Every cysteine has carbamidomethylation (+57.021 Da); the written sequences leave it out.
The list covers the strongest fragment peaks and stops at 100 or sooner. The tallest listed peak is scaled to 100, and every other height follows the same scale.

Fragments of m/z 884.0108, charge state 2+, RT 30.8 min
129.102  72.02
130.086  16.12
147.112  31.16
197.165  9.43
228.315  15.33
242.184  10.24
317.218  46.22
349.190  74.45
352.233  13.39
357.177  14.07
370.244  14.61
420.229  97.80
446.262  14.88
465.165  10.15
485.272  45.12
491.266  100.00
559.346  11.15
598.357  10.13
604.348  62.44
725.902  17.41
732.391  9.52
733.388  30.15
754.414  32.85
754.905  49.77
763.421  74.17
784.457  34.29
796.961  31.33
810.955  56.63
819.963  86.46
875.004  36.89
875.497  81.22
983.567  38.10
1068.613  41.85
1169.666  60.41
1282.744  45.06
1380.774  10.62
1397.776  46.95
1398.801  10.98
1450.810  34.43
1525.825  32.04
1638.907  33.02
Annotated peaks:
129.102 y1-H2O
130.086 y1-NH3
147.112 y1
242.184 b2
317.218 y3
352.233 b3-H2O
357.177 internal-LQD
370.244 b3
446.262 y4
485.272 b4
559.346 y5
598.357 b5
725.902 b13^2
754.414 b14^2
754.905 y14-NH3^2
763.421 y14^2
784.457 y7
810.955 b15^2
819.963 y15^2
875.004 parent-H2O^2
875.497 parent-NH3^2
983.567 b9
1068.613 y10
1169.666 y11
1282.744 y12
1397.776 y13
1450.810 b13
1525.825 y14
1638.907 y15
Top hit: KLQDLTGARPQLEGLK
Confidence: 99%
Close rivals: none
Precursor mass error: +1.1 ppm
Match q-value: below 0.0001
Protein: Acylamino-acid-releasing enzyme (CCNA_03355, A0A0H3CC42)
Position in protein: 391-406
Organism: Caulobacter vibrioides

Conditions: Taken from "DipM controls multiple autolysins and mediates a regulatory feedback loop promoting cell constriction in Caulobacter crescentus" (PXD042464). Source species: Caulobacter vibrioides. Sample conditions: strain: NA1000 derivative; material: cells; extract: anti-FLAG co-immunoprecipitation after formaldehyde crosslinking. Protease used: trypsin. Note that the data were acquired on Q Exactive Plus with HCD fragmentation.